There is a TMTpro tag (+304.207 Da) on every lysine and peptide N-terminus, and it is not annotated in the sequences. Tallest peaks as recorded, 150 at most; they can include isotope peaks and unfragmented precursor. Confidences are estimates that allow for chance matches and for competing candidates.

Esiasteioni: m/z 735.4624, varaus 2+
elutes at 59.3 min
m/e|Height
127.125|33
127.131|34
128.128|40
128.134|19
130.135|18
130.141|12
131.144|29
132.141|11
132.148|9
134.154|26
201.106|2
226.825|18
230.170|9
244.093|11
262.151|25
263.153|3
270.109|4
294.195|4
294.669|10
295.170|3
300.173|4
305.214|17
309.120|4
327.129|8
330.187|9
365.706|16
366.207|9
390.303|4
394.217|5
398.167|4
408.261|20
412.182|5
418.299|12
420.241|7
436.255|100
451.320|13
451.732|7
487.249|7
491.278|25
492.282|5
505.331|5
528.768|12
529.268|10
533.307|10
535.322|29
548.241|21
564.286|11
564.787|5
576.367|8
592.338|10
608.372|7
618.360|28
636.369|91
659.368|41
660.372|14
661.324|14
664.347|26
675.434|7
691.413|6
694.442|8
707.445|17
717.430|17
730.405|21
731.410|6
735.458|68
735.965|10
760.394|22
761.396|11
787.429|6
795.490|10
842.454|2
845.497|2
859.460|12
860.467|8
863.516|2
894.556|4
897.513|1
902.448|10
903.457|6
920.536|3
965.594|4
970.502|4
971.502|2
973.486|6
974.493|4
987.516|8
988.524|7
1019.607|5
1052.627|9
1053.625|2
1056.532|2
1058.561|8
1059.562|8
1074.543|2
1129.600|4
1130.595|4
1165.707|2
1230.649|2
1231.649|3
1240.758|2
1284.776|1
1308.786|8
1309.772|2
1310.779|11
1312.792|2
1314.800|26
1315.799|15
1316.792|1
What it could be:
1. ISAVTSGVK, probability 90%
PTMs: only the fixed ones; Molecular formula: C53[13C]14H118N12[15N]4O19; Mass error: -0.5 ppm; Explained intensity: 31%
What each peak is:
y1 451.320
y4 694.442
y5 795.490
y6 894.556
y7 965.594
y8 1052.627
b1 418.299
b2 505.331
b3 576.367
b4 675.434
b6 863.516
b7 920.536
b8 1019.607
b6-H2O 845.497
a1 390.303
precursor++ 735.458
cleaved tag 305.214
reporter 127.125
reporter 127.131
reporter 128.128
reporter 128.134
reporter 130.135
reporter 130.141
reporter 131.144
reporter 132.141
reporter 132.148
reporter 134.154
precursor++ M+1 735.965
y8 M+1 1053.625
Likely interfering peptide: DAPAAGDATAAQVVLGNDSR, charge 3, m/z 735.05; its peaks: y2 262.151, b2 491.278, y5 548.241, b4 659.368, y6 661.324, b5 730.405, y7 760.394, b6 787.429, y8 859.460, b7 902.448, b8 973.486, y9 987.516, y10 1058.561, b9 1074.543, y11 1129.600, y12 1230.649

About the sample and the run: Digestion was done with trypsin. MS used: Orbitrap Fusion Lumos.